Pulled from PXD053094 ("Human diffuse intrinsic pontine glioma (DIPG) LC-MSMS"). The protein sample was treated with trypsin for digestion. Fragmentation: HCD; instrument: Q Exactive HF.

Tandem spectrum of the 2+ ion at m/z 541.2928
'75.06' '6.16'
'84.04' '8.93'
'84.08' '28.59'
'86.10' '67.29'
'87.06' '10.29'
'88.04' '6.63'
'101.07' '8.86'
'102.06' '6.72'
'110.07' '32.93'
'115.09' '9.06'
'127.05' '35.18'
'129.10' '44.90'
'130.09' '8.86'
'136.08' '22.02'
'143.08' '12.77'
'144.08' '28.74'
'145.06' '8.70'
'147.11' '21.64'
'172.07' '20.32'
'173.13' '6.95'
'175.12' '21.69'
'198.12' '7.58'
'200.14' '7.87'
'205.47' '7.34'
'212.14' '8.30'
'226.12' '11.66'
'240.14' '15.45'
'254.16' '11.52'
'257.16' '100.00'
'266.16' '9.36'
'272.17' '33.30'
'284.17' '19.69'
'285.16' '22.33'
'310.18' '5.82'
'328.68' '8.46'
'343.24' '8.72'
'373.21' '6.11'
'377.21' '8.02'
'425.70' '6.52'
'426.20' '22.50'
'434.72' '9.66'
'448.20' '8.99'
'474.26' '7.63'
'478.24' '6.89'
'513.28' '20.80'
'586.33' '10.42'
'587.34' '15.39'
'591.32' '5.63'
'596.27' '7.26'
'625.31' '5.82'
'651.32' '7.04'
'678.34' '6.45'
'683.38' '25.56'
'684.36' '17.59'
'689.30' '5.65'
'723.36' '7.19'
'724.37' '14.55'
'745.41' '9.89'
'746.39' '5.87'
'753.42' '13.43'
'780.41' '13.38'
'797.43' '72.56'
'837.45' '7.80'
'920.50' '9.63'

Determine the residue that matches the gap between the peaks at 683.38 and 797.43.
They sit 114.05 apart, and that matches asparagine (N) (residue mass 114.04).

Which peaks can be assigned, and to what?
147.11 [y1 +K], 284.17 [y2 +H], 513.28 [y4 +TQ], 683.38 [y6 +GI], 797.43 [y7 +N], 172.07 [b1 +(cam)-N], 285.16 [b2 +I], 129.10 [y1-H2O], 130.09 [y1-NH3], 266.16 [y2-H2O], 780.41 [b7-H2O], 144.08 [a1], 257.16 [a2], 84.04 [imm(Q-NH3)], 84.08 [imm(K-NH3)], 86.10 [imm(L/I)], 87.06 [imm(N)], 101.07 [imm(Q)], 110.07 [imm(H)]

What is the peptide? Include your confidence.
(cam)-NINGITQHK (0.90)

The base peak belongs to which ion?
Ion a2 is the peak at m/z 257.16: the first 2 residues (NI), charge 1+, minus CO.

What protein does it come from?
Serrate RNA effector molecule homolog (SRRT, Q9BXP5), residues 506 to 514.